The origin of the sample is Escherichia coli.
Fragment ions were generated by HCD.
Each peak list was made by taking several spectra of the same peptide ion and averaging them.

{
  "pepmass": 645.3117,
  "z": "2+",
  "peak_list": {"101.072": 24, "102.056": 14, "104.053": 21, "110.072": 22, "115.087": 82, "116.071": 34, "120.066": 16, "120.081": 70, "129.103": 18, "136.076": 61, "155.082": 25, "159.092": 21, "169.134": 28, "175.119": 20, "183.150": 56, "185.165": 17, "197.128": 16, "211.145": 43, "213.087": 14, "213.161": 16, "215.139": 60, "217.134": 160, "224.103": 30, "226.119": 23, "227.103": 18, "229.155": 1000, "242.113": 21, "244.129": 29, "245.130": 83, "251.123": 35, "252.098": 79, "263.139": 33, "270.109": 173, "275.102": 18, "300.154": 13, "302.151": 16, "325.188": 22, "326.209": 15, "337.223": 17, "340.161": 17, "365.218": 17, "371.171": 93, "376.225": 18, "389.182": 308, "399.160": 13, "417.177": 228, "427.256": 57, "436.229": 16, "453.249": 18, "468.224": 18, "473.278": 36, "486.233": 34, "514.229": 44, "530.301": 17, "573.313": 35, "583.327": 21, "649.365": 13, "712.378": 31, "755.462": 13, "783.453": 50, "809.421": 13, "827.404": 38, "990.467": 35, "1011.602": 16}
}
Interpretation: ADIYDYIFNR
Confidence: 90%
Formula: C60H84N14O18
Calculated mass: 1288.6088 Da
Intensity explained: 8%
Assigned peaks:
120.081	immonium F
136.076	immonium Y
827.404	y6+
990.467	y7+
712.378	y5+
175.119	y1+
436.229	y3+
300.154	b3+